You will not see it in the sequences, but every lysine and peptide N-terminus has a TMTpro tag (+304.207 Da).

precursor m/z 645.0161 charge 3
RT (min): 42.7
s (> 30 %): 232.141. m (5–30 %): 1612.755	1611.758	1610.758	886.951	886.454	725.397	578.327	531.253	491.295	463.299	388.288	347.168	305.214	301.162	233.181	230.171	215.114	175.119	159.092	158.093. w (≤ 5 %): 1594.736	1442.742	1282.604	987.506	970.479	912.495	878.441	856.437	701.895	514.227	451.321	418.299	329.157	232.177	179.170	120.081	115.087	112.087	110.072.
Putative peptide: WSFMNKPSDGR
Match probability: 99%
Share of listed intensity explained: 67%; Cleavages seen: 9 of 10; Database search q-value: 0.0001; Protein's organism: Mus musculus; Order taken from the database: P7-S8
Fragment annotation: immonium R-NH3 (112.087), immonium F (120.081), y(1)-NH3 (158.093), immonium W (159.092), y(1) (175.119), y(2)-NH3 (215.114), y(2) (232.141), cleaved tag (305.214), y(3)-H2O (329.157), y(3) (347.168), a(1) (463.299), b(1) (491.295), y(5)-NH3 (514.227), y(5) (531.253), b(2) (578.327), b(6)²⁺ (701.895), b(3) (725.397), b(4) (856.437), b(5) (970.479), y(10) (1442.742)

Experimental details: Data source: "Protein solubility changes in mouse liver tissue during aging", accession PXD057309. The sample material stems from Mus musculus. Enzyme: trypsin. Mass spectrometer Orbitrap Exploris 480, fragmentation HCD.